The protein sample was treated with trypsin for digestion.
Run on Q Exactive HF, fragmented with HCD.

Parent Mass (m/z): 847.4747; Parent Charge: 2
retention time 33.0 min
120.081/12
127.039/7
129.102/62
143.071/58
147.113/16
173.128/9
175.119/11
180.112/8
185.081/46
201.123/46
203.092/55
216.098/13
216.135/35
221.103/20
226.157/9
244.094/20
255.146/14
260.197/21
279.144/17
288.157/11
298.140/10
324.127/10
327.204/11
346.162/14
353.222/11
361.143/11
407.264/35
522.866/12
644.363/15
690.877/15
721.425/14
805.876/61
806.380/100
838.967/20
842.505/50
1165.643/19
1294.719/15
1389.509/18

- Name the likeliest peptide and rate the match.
  LSISKDNSKSQVFLK
Match confidence: 99%

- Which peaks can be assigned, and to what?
  129.10 -> y1-H2O+, 201.12 -> b2+, 407.26 -> y3+, 260.20 -> y2+, 838.97 -> parent-NH3++, 147.11 -> y1+, 644.36 -> b6+, 690.88 -> y12++, 721.43 -> y6+, 120.08 -> immonium F, 288.16 -> internal SIS, 173.13 -> a2+

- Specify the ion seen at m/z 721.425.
  The peak at m/z 721.425 is y6+: the last 6 residues (SQVFLK), charge 1+.

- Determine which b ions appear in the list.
  b2 and b6.

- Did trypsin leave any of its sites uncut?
  Total missed: 2 (after K5 and K9).

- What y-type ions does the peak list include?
  y1, y2, y3, y6 and y12.